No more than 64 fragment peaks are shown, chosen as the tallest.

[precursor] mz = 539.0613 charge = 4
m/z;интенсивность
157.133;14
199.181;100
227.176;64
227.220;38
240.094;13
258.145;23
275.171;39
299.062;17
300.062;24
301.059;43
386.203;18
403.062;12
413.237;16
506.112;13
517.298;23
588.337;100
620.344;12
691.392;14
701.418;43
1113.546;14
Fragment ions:
199.18,a2
227.18,b2
258.15,y2-NH3
275.17,y2
386.20,y3-H2O
413.24,b4
517.30,y4
588.34,y5
701.42,y6
Shortlist:
* LLADLSKPGAPFELLALEQK	90%
Modifications: none; Formula: C100H165N23O29; Calculated mass: 2152.2144 Da; Share of listed intensity explained: 66%; Cleavages seen: 6 of 19; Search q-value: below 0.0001; Observed mass: 2152.216 Da

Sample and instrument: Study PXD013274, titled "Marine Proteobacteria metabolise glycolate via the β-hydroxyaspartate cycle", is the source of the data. The specimen is from Paracoccus denitrificans PD1222. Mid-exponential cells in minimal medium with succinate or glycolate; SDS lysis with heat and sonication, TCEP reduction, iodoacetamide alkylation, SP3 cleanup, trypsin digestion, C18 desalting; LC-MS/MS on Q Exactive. The sample: strain: PD1222; material: cells; time: mid-exponential phase; extract: SDS lysate, tryptic peptides (SP3). The digestion used trypsin. MS/MS acquired on Q Exactive.